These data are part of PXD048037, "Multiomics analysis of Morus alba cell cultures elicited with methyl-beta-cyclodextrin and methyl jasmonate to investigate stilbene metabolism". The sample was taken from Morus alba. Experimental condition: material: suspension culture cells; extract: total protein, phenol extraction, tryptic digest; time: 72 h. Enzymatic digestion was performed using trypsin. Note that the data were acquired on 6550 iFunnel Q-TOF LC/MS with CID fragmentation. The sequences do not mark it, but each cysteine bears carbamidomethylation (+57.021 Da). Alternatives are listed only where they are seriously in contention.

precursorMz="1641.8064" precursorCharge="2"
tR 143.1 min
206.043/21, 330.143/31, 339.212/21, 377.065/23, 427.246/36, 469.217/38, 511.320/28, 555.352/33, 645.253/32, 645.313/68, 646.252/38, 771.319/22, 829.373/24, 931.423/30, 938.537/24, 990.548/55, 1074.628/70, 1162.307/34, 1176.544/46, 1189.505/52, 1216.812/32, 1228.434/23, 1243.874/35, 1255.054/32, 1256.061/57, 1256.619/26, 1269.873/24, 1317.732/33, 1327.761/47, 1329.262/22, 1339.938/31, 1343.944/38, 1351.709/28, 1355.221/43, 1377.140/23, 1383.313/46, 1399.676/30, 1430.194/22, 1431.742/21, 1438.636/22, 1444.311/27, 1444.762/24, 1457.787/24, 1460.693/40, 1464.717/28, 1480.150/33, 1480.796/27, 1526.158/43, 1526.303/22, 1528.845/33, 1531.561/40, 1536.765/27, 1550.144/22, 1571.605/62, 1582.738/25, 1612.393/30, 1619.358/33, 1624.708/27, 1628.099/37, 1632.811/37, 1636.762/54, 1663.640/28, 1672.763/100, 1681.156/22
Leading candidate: [-17.0265]-QAFDEAIAELDTLGEESYKDSTLIMQLLR
Confidence in the match: 90%
Elemental formula: C144H228N34O51S; Theoretical neutral mass: 3281.6013 Da; Share of listed intensity explained: 13%; Bonds covered: 7 of 28; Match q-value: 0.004; Protein: 14-3-3-like protein (L484_012741, W9R7X5); Protein positions: 200-228; Order not fixed by the main ion series: Q1-F3, D4-E5, I7-A8, E9-S17, K19-D20, S21-R29
Matched peaks: 330.143 b(3), 645.253 b(6), 829.373 b(8), 1074.628 y(9), 1317.732 y(11), 1355.221 y(24) 2+, 1480.796 y(12), 1632.811 parent-H2O 2+